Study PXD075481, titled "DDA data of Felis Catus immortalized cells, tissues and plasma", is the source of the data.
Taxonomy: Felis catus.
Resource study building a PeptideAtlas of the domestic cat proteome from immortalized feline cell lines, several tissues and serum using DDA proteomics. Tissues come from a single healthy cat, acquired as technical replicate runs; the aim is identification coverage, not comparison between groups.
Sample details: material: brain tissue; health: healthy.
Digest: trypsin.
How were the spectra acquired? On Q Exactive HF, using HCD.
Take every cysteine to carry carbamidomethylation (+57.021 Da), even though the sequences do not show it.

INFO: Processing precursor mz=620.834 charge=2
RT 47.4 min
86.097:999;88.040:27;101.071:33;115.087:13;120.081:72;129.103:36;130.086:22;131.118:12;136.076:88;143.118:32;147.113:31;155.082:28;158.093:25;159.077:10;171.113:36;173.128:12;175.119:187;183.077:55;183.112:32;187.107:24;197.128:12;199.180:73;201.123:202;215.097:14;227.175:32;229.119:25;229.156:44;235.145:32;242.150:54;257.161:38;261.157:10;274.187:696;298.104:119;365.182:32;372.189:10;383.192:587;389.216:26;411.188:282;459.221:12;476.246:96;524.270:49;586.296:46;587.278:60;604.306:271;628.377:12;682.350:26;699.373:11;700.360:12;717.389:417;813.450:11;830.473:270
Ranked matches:
  (pyro)-QADILLQSDVR - 99%
Molecular formula: C53H89N15O19
Backbone bonds with an ion: 9 of 10
Measured neutral mass: 1239.653 Da
Stretches of unproven order: Q1-A2
Ion assignments:
y1: 175.119
y2: 274.187
y3: 389.216
y4: 476.246
y5: 604.306
y6: 717.389
y7: 830.473
b2: 183.077
b3: 298.104
b4: 411.188
b5: 524.270
y1-NH3: 158.093
y2-NH3: 257.161
y3-NH3: 372.189
y4-NH3: 459.221
y5-H2O: 586.296
y5-NH3: 587.278
y6-H2O: 699.373
y6-NH3: 700.360
y7-NH3: 813.450
a2: 155.082
a4: 383.192
internal IL-CO: 199.180
internal DI-CO: 201.123
internal IL: 227.175
internal DI: 229.119
internal LQ: 242.150
L/I immonium: 86.097
D immonium: 88.040
Q immonium: 101.071